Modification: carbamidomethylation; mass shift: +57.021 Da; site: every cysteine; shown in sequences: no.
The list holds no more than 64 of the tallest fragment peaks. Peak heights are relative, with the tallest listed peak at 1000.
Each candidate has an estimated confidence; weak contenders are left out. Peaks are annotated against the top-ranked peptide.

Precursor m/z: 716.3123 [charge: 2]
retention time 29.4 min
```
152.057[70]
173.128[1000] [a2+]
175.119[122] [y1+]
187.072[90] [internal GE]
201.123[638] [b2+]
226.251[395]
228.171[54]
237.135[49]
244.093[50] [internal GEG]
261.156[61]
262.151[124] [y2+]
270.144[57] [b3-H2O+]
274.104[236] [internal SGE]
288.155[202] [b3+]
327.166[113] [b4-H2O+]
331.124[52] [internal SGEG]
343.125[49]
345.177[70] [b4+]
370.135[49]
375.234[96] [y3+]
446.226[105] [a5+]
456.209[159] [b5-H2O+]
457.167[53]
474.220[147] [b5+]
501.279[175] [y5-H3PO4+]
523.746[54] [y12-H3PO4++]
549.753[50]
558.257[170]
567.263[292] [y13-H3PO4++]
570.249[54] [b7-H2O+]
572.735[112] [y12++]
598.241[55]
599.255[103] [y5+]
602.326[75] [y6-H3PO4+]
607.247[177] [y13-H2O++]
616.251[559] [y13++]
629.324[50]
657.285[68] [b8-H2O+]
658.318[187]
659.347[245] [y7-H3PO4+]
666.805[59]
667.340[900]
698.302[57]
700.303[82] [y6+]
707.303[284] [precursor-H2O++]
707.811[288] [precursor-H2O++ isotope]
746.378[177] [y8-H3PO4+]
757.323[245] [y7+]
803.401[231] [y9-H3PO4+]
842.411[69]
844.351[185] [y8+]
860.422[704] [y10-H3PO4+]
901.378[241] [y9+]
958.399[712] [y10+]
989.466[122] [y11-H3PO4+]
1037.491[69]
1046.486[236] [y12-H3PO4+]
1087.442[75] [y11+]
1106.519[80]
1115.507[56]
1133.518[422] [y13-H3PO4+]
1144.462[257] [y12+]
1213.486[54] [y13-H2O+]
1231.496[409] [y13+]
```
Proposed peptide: SLSGEGGSGTGS(+79.97)LSR - 0.98
Modifications: phosphorylation on S12 | Elemental formula: C52H91N18O27P | Calculated monoisotopic mass: 1430.6039 Da | Precursor error: +4.3 ppm | Matched intensity: 79% | Cleavages seen: 12 of 14 | Stretches of unproven order: S1-L2, G11-S12

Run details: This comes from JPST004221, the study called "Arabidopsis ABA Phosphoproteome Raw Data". Species of origin: Arabidopsis thaliana. Sample conditions: strain: Col-0; genotype: wild type; material: shoot; treatment: abscisic acid (ABA); dose: 50 µM; time: 90 min; extract: phosphopeptide enrichment (HAMMOC). Protein cleavage by trypsin. Tandem mass spectra were obtained on Q Exactive by means of HCD fragmentation.